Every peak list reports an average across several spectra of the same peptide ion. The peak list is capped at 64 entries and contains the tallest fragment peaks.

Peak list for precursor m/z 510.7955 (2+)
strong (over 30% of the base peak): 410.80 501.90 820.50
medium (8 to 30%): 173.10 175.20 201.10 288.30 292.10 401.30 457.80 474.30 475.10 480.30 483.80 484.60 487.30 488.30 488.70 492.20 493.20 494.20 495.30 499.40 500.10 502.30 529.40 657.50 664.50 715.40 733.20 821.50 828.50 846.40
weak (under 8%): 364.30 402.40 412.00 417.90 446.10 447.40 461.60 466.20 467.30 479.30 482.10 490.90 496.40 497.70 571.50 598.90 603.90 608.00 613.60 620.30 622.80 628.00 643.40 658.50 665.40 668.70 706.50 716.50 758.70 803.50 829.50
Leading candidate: SIYQQLLR [fairly confident, 90%]
Formula: C46H77N13O13 | Monoisotopic mass: 1019.5764 Da | Bond coverage: 6 of 7 | Residues the ladder does not order: S1-I2
Ions assigned:
* 820.50 = y6
* 410.80 = y6^2+
* 501.90 = prec-H2O^2+
* 657.50 = y5
* 492.20 = b4
* 529.40 = y4
* 173.10 = a2
* 288.30 = y2
* 821.50 = y6 M+1
* 201.10 = b2
* 733.20 = b6
* 846.40 = b7
* 715.40 = b6-H2O
* 175.20 = y1
* 401.30 = y3
* 828.50 = b7-H2O
* 474.30 = b4-H2O
* 620.30 = b5
* 364.30 = b3
* 658.50 = y5 M+1
* 803.50 = y6-NH3

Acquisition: The sample under study is from Schizosaccharomyces pombe. Ion dissociation was performed by CID. Expect fragment mass errors of up to 0.5 m/z.